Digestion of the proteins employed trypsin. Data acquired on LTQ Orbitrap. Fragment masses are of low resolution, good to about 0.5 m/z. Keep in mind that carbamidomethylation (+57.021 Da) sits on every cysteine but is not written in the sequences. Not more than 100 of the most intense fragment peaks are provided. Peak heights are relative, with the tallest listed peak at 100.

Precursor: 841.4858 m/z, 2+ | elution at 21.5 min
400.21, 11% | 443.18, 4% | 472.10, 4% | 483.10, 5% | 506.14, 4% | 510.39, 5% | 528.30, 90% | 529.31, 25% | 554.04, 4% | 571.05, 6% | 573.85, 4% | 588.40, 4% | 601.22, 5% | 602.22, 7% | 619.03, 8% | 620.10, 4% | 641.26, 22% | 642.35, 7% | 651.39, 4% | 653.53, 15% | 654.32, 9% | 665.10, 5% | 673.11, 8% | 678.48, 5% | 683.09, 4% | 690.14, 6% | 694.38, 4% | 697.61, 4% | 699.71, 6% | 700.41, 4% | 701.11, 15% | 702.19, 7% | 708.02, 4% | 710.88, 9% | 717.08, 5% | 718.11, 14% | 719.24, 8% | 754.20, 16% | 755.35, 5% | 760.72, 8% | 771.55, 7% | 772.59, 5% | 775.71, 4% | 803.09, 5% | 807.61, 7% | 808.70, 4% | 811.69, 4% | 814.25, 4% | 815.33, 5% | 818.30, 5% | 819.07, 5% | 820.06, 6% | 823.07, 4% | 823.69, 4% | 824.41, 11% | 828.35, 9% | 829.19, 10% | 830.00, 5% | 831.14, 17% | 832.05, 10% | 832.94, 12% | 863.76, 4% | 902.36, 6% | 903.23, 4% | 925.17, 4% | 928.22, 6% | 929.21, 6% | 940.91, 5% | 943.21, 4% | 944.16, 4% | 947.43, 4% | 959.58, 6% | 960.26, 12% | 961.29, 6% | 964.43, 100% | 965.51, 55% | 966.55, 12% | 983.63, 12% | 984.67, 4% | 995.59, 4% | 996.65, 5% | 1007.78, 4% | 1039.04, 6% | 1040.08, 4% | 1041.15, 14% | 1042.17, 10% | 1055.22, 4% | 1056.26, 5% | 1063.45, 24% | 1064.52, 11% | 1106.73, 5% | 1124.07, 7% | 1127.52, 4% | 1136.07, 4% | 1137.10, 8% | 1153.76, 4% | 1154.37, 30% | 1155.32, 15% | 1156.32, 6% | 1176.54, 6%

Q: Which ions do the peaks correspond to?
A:
* 528.30 = y4
* 641.26 = y5
* 754.20 = y6
* 964.43 = y8
* 1063.45 = y9
* 1176.54 = y10
* 653.53 = y11²⁺
* 710.88 = y12²⁺
* 619.03 = b5
* 718.11 = b6
* 815.33 = b7
* 928.22 = b8
* 1041.15 = b9
* 1154.37 = b10
* 701.11 = b6-NH3
* 690.14 = a6
* 529.31 = y4 isotope
* 620.10 = b5 isotope
* 642.35 = y5 isotope
* 702.19 = b6-NH3 isotope
* 719.24 = b6 isotope
* 755.35 = y6 isotope
* 965.51 = y8 isotope
* 1042.17 = b9 isotope
* 1064.52 = y9 isotope
* 1155.32 = b10 isotope

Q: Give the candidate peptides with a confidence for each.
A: FNDEIVPILIPQRK, 0.99

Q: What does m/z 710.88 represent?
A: m/z 710.88 is y12²⁺: the last 12 residues (DEIVPILIPQRK), charge 2+.

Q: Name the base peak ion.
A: Peak m/z 964.43 -> y8: the last 8 residues (PILIPQRK), charge 1+.